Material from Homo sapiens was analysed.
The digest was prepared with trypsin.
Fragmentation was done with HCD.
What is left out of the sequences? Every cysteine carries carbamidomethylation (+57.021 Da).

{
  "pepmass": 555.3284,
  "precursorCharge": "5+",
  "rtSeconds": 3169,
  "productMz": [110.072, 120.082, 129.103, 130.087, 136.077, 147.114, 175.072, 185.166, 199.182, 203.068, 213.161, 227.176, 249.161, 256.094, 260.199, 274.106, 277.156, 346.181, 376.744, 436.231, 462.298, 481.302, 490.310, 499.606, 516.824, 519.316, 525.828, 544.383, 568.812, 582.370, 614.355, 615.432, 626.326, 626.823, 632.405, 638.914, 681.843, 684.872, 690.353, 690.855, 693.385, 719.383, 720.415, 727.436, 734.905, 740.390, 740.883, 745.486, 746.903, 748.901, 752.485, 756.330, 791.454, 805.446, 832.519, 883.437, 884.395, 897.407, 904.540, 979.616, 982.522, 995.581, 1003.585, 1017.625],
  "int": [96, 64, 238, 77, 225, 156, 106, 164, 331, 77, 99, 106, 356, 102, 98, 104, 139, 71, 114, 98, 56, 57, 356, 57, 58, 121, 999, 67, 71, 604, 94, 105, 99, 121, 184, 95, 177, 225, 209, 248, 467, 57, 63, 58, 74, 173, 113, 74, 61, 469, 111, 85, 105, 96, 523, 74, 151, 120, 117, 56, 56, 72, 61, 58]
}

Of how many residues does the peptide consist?
It has 26 residues.

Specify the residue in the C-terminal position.
K, that is, lysine.

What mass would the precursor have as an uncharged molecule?
First m/z − 1.00728, then × 5: 2771.606 Da.

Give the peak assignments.
147.114 y1 | 260.199 y2 | 544.383 y5 | 752.485 y7 | 376.744 y7²⁺ | 979.616 y10 | 490.310 y10²⁺ | 525.828 y11²⁺ | 582.370 y12²⁺ | 638.914 y13²⁺ | 203.068 b2 | 274.106 b3 | 614.355 b6 | 727.436 b7 | 1003.585 b9 | 684.872 b12²⁺ | 748.901 b13²⁺ | 499.606 b13³⁺ | 805.446 b14²⁺ | 129.103 y1-H2O | 130.087 y1-NH3 | 256.094 b3-H2O | 740.390 b13-NH3²⁺ | 175.072 a2 | 185.166 int(VL-CO) | 199.182 int(LL-CO) | 213.161 int(VL) | 227.176 int(LL) | 249.161 int(LY-CO) | 277.156 int(LY) | 110.072 imm. H | 136.077 imm. Y

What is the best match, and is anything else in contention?
#1 DSALKVLYLHNNQLLAGGLHAGKVIK (confidence 0.99)

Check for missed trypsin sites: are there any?
2: after K5 and K23.